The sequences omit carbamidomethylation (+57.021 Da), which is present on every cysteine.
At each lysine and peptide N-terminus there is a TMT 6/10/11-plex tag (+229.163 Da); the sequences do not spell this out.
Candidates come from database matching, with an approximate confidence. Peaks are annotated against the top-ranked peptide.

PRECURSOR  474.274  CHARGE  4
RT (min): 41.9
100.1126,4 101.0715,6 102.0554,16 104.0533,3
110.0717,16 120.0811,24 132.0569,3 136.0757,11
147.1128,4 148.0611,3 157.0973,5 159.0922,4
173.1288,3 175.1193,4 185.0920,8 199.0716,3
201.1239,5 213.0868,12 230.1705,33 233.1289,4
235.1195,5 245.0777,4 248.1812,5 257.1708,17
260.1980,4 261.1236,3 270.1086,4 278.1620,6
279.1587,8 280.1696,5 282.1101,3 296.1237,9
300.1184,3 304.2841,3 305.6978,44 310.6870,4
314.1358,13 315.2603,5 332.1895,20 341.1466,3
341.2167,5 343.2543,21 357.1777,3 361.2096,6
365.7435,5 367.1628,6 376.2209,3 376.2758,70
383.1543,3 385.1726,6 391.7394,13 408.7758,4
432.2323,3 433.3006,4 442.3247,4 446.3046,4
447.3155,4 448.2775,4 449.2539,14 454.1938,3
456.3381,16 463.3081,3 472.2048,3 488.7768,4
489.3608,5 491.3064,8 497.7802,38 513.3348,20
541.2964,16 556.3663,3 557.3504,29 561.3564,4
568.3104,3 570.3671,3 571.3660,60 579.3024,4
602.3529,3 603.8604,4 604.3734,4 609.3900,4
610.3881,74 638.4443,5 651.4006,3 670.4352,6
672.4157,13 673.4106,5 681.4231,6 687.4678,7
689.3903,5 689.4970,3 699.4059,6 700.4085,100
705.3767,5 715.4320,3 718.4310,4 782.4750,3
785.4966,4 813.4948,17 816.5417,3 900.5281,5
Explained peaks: imm(E) = 102.0554 | imm(H) = 110.0717 | int. SP-CO = 157.0973 | int. LS-CO = 173.1288 | int. SP = 185.0920 | int. LS = 201.1239 | int. PD = 213.0868 | intact tag = 230.1705 | int. PH = 235.1195 | int. DE = 245.0777 | y2^2 = 257.1708 | int. SPD-H2O = 282.1101 | int. PDT-H2O = 296.1237 | int. SPD = 300.1184 | y3^2 = 305.6978 | int. PDT = 314.1358 | a1 = 315.2603 | y7^3 = 332.1895 | y4^2 = 341.2167 | b1 = 343.2543 | y1 = 376.2758 | int. PDTA = 385.1726 | y5^2 = 391.7394 | y6^2 = 449.2539 | b2 = 456.3381 | y7-H2O^2 = 488.7768 | y7^2 = 497.7802 | y2 = 513.3348 | y8^2 = 541.2964 | b3 = 571.3660 | y3 = 610.3881 | a4 = 672.4157 | y4 = 681.4231 | b4 = 700.4085 | y5 = 782.4750 | a5 = 785.4966 | b5 = 813.4948 | b6 = 900.5281
Potential peptides: {"LLDELSPDTAPHK": "99%"}
Modified residues: only the fixed ones; Explained intensity: 70%

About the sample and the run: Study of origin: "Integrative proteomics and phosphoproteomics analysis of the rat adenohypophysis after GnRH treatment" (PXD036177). This one is from Rattus norvegicus. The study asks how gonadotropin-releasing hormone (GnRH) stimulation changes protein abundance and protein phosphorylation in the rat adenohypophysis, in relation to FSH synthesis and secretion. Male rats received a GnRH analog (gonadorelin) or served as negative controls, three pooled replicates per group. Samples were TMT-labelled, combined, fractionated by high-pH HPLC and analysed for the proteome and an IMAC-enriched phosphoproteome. Sample details: material: adenohypophysis; multiplexed conditions: negative control and GnRH (gonadorelin) treated. Proteolysis: trypsin. These are HCD spectra acquired on Q Exactive HF.